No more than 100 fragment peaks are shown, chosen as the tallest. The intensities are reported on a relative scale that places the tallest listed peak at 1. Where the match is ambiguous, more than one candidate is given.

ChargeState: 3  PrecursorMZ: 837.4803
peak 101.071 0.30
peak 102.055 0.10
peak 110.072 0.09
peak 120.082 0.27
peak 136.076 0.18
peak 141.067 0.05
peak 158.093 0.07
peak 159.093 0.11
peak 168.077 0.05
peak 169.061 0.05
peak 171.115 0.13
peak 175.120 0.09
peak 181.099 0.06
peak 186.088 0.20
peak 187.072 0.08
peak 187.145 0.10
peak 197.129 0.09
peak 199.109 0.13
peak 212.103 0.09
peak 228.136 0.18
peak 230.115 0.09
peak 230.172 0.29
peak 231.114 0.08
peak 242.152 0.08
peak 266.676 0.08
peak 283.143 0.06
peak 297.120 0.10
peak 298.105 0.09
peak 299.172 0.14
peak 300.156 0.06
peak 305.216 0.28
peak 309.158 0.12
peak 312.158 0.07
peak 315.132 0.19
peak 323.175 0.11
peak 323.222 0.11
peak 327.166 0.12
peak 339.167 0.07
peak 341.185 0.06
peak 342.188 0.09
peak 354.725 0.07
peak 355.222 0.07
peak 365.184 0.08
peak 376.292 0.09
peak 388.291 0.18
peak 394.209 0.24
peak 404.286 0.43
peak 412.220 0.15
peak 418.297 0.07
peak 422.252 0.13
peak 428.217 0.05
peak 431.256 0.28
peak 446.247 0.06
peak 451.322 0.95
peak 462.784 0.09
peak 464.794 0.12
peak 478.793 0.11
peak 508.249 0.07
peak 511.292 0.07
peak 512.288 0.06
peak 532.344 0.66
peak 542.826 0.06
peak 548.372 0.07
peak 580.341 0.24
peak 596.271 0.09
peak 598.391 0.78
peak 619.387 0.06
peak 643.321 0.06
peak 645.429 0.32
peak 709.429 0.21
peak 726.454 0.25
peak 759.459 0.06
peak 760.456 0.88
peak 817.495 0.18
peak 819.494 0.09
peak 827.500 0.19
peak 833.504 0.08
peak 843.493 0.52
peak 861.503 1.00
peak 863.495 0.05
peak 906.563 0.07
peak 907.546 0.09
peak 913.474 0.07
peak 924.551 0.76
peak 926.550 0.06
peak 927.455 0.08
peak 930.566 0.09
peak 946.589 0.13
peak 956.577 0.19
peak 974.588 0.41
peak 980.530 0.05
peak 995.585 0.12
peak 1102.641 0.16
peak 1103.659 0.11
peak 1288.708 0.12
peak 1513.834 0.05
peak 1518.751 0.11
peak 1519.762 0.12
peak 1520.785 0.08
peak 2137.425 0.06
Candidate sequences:
1) (tmtpro)-VQLDTIQGELNAPTQFK(tmtpro), very strong
PTMs: a TMTpro tag on the N-terminus and a TMTpro tag on K17; Chemical formula: C100[13C]14H186N24[15N]4O34; Theoretical neutral mass: 2509.4037 Da; Error: +6.1 ppm; Share of listed intensity explained: 67%; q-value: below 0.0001; Protein's organism: Mus musculus; Neutral mass: 2509.419 Da; Residues the ladder does not order: G8-E9, L10-N11
Peak assignments: 101.071 imm. Q, 102.055 imm. E, 120.082 imm. F, 158.093 internal QG-CO, 169.061 internal GE-H2O, 171.115 internal PT-CO, 181.099 internal PT-H2O, 186.088 internal QG, 187.072 internal GE, 199.109 internal PT, 212.103 internal TQ-H2O, 228.136 internal LN, 230.115 internal TQ, 242.152 internal QL, 283.143 internal NAP, 297.120 internal QGE-H2O, 299.172 internal IQG, 300.156 internal GEL, 305.216 whole tag, 309.158 internal PTQ-H2O, 315.132 internal QGE, 327.166 internal PTQ, 376.292 a1, 404.286 b1, 428.217 internal IQGE, 451.322 y1, 462.784 y5^2, 532.344 b2, 598.391 y2, 645.429 b3, 709.429 y3-NH3, 726.454 y3, 760.456 b4, 827.500 y4, 833.504 a5, 843.493 b5-H2O, 861.503 b5, 924.551 y5, 946.589 a6, 956.577 b6-H2O, 974.588 b6, 995.585 y6, 1102.641 b7, 1288.708 b9

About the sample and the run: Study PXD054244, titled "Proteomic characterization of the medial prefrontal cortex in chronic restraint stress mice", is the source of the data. Sample from Mus musculus. Cleavage enzyme: trypsin. The instrument was Orbitrap Fusion Lumos.